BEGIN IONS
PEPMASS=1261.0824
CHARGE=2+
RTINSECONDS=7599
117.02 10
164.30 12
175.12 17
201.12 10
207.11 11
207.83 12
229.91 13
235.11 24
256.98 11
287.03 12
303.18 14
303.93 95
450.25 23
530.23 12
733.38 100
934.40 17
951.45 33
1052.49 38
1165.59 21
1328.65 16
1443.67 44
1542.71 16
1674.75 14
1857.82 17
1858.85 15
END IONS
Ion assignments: 175.12 = y(1)+ +R, 303.18 = y(2)+ +Q, 450.25 = y(3)+ +F, 733.38 = y(5)+ +PW, 951.45 = y(6)+ +W[Dioxidation], 1052.49 = y(7)+ +T, 1165.59 = y(8)+ +L, 1328.65 = y(9)+ +Y, 1443.67 = y(10)+ +D, 235.11 = b(2)+ +SF, 207.11 = a(2)+, 530.23 = int(PSMVD)
Top hit: SFLGGDSPSMVDYLTW[Dioxidation]PWFQR
Certainty: very likely, 90%
Modifications: dioxidation on W16
Molecular formula: C117H161N27O34S
Error: +3.3 ppm
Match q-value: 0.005
Source protein: Glutathione S-transferase omega-1 (Gsto1, O09131)
Residues: 162-182
Stretches of unproven order: S1-F2, L3-V11, P17-W18

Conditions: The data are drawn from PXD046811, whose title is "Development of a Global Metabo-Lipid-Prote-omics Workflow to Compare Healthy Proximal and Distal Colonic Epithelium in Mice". The material is from Mus musculus. The protease used was trypsin. Note that the data were acquired on Q Exactive HF-X with HCD fragmentation.